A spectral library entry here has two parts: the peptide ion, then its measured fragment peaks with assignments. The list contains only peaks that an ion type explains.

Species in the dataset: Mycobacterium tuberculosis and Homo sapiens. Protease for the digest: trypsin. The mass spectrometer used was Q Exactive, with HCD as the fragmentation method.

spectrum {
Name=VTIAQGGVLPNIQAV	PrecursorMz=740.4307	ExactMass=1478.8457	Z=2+
# Ion m/z	rel. int.	Annotation
212.103	999	PN internal
325.186	658	LPN internal
453.245	592	PNIQ internal
296.197	420	b3-H2O
839.498	411	b9
726.414	386	b8
641.362	375	y6
299.172	371	y3-H2O
708.404	308	b8-H2O
118.086	307	y1
524.283	269	PNIQA internal
821.489	258	b9-H2O
609.333	253	b7-H2O
101.071	237	Q immonium
200.103	237	AQ internal
242.150	231	IQ internal
201.123	230	b2
1050.595	219	b11
313.187	190	IAQ internal
627.346	183	b7
189.123	179	y2
385.248	163	b4
754.445	147	y7
317.182	147	y3
183.113	130	b2-H2O
314.211	112	b3
513.303	109	b5
184.108	104	PN-CO internal
698.420	101	a8
}
P(correct): 0.99

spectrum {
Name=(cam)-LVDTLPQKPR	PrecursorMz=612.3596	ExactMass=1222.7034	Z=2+
# Ion m/z	rel. int.	Annotation
143.118	999	a1
954.538	588	y8
242.186	569	a2
625.378	482	y5
839.510	230	y7
1053.605	191	y9
270.181	118	b2
226.119	90	PQ internal
738.466	89	y6
272.172	86	y2
175.119	82	y1
385.206	77	b3
468.246	64	b4-H2O
486.254	51	b4
354.212	48	PQK internal
313.192	28	y5^2
383.236	25	y3-NH3
400.266	24	y3
101.071	23	Q immonium
}
P(correct): 0.90